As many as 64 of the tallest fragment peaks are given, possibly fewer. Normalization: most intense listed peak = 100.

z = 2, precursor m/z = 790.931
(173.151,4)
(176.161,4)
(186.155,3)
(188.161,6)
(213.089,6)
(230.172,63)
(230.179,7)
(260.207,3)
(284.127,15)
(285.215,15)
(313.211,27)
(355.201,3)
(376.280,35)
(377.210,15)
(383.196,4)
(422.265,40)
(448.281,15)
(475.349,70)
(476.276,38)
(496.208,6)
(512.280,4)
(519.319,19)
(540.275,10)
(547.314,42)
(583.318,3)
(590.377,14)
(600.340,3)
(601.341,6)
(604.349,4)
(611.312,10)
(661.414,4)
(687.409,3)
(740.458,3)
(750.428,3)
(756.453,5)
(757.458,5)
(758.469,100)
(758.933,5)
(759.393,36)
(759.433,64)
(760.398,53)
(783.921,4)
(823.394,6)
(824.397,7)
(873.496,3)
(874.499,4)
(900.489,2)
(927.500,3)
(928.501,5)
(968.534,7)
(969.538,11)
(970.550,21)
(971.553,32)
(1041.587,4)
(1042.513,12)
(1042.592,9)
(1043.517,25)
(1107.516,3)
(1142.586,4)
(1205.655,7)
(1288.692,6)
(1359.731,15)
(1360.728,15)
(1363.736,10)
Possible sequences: {"[+229.1629]-M[+15.9949]YAPDPADVK[+229.1629]": "very high"}
Mods: a TMT 6/10/11-plex tag on the N-terminus, oxidation on M1 and a TMT 6/10/11-plex tag on K10
Calculated monoisotopic mass: 1579.8322 Da
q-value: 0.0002
Source protein: Citryl-CoA lyase (Dhaf_3086, B8G048)
Residues: 233-242
Taxon: Desulfitobacterium hafniense
Order not fixed by the main ion series: none
Explained peaks:
| m/z | ion |
|---|---|
| 230.172 | intact tag |
| 284.127 | int. APD |
| 376.280 | y(1) |
| 377.210 | b(1) |
| 383.196 | int. PADV |
| 475.349 | y(2) |
| 476.276 | b(2)-CH4SO |
| 496.208 | int. PDPAD |
| 512.280 | a(2) |
| 540.275 | b(2) |
| 547.314 | b(3)-CH4SO |
| 583.318 | a(3) |
| 590.377 | y(3) |
| 611.312 | b(3) |
| 661.414 | y(4) |
| 740.458 | y(5)-H2O |
| 758.469 | y(5) |
| 758.933 | precursor-CH4SO++ |
| 759.393 | b(5)-CH4SO |
| 823.394 | b(5) |
| 873.496 | y(6) |
| 970.550 | y(7) |
| 1041.587 | y(8) |
| 1042.513 | b(8)-CH4SO |

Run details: Organism of origin: Desulfitobacterium hafniense DCB-2. Experimental condition: strain: DCB-2; material: cells; extract: OFF-Gel peptide fraction; fraction: 01. Enzyme used for proteolysis: trypsin. MS instrument: Orbitrap Fusion Lumos | fragmentation: HCD.